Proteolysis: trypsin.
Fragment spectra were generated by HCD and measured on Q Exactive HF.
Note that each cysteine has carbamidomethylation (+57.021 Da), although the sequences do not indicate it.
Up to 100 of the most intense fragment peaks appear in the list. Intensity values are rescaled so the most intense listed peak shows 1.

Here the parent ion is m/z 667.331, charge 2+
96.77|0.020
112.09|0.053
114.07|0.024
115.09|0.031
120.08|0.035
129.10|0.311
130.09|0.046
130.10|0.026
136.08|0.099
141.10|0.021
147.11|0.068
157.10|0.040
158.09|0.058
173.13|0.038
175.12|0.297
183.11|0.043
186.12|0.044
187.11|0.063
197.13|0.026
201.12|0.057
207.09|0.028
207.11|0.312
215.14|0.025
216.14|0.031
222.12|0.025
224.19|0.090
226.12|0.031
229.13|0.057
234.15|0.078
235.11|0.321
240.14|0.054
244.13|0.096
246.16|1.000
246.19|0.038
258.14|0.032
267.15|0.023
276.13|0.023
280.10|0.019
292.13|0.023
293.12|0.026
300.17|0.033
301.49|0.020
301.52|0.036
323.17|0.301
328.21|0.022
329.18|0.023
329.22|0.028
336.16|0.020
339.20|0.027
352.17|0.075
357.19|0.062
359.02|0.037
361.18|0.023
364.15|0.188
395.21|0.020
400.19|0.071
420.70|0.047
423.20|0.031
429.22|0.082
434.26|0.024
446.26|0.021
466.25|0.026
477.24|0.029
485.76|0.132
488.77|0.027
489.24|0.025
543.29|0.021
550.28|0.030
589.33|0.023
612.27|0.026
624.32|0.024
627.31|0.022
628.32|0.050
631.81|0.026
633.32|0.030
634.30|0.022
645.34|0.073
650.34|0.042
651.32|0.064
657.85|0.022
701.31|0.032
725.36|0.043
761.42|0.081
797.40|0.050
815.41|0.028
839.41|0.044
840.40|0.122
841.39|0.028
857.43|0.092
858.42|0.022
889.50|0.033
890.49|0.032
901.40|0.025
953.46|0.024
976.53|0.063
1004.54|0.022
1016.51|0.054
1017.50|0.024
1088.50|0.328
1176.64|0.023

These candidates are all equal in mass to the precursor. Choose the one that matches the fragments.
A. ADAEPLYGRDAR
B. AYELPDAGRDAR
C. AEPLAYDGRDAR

Result: B, AYELPDAGRDAR. The matched b and y ions number 5 for A, 13 for B and 5 for C.

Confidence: 0.99
Fragment annotation:
112.09 immonium R-NH3
136.08 immonium Y
158.09 y1-NH3
175.12 y1
207.11 a2
229.13 y2-NH3
235.11 b2
246.16 y2
293.12 internal YE
323.17 y6++
336.16 a3
361.18 y3
364.15 b3
400.19 internal DAGR
420.70 y8-NH3++
429.22 y8++
485.76 y9++
550.28 y10++
612.27 internal PDAGRD
628.32 y6-NH3
631.81 y11++
645.34 y6
839.41 y8-H2O
840.40 y8-NH3
857.43 y8
1088.50 b10